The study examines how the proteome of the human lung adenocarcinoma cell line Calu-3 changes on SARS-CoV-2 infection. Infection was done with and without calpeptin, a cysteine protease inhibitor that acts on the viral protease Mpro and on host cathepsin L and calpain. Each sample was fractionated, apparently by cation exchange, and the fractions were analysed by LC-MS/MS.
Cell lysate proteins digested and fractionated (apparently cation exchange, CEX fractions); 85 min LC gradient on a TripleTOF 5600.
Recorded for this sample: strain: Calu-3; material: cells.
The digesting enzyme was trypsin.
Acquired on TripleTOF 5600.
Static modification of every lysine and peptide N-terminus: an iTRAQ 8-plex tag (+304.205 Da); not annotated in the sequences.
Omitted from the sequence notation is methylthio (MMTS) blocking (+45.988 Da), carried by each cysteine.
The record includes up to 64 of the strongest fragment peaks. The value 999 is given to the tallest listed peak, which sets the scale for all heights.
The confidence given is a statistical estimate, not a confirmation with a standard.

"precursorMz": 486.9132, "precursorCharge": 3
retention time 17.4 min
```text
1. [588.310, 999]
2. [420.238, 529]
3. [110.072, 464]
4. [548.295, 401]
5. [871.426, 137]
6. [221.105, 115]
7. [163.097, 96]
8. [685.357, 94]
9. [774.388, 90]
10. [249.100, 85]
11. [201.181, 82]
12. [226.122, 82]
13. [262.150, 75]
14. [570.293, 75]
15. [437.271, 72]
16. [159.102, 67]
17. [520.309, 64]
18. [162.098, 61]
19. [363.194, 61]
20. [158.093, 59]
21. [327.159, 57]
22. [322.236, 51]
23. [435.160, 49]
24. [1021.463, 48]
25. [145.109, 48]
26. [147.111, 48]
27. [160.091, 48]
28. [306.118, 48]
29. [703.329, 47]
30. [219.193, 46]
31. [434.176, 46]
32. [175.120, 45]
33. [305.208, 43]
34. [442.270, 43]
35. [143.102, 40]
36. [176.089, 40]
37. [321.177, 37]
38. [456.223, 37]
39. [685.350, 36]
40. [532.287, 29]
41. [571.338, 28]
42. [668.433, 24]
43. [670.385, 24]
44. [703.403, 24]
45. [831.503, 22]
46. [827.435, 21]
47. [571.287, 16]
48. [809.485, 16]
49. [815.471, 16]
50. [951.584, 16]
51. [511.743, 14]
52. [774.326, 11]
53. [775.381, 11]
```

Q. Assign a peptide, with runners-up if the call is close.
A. DQHADPQTSR
Posterior probability: 99%

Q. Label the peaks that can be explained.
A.
H immonium: 110.07
y1-17: 158.09
y1: 175.12
y2: 262.15
y3: 363.19
b1: 420.24
y8(2+): 456.22
y9-17(2+): 511.74
a2: 520.31
b2: 548.30
y5-18: 570.29
y5-17: 571.29
y5: 588.31
b3: 685.36
y6: 703.33
y7: 774.39
b5: 871.43
y9-18: 1021.46

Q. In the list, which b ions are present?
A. b1, b2, b3 and b5.

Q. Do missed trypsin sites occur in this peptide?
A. None.